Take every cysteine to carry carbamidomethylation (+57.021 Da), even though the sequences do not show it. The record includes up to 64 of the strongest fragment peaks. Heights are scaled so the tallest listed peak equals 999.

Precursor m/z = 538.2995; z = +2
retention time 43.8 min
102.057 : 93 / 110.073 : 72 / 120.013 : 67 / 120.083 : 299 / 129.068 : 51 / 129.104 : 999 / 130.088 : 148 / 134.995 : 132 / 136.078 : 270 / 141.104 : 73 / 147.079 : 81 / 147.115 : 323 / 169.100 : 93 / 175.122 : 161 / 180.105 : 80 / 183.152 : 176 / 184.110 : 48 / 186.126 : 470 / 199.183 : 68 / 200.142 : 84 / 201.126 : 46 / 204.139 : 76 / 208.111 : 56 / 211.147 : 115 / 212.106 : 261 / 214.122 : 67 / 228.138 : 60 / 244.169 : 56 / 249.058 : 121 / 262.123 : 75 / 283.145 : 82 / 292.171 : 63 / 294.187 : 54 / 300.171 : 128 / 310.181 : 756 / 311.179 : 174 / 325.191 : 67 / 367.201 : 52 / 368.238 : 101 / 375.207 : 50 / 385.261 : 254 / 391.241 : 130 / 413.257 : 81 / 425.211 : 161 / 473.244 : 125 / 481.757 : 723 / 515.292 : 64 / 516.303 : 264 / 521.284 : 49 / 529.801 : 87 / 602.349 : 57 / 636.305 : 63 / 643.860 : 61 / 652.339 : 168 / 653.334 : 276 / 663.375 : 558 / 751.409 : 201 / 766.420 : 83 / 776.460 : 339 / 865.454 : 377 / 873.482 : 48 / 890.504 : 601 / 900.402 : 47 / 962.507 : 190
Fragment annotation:
y1-H2O: 129.10
y2: 310.18
y8 2+: 481.76
y7: 865.45
y1: 147.12
internal PNVNID: 653.33
Imm-Y: 136.08
y6: 751.41
y8: 962.51
a2: 183.15
y5: 652.34
y3: 425.21
y1-NH3: 130.09
y8-NH3 2+: 473.24
b2: 211.15
b7: 766.42
b3: 325.19
y2-H2O: 292.17
y6-H2O 2+: 367.20
b5-NH3: 521.28
Best match: LPNVNIDYK
Assignment confidence: 99%
Competing matches: -
Mods: none
Elemental formula: C49H78N12O15
Theoretical neutral mass: 1074.5710 Da
Error: +12.5 ppm
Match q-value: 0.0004
Source protein: Catabolite control protein A (ccpA, A0A1D2KYW2)
Residues: 154-162
Species: Brochothrix thermosphacta
Precursor neutral mass: 1074.584 Da
Residues whose order the peaks leave open: N5-I6

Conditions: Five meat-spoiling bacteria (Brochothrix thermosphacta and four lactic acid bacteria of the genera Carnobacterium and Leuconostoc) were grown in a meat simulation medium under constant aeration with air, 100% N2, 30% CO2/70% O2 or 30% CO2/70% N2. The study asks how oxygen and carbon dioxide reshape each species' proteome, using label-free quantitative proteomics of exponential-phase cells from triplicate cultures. Enzymatic digestion was performed using trypsin. Spectra were recorded on Q Exactive HF-X using HCD fragmentation.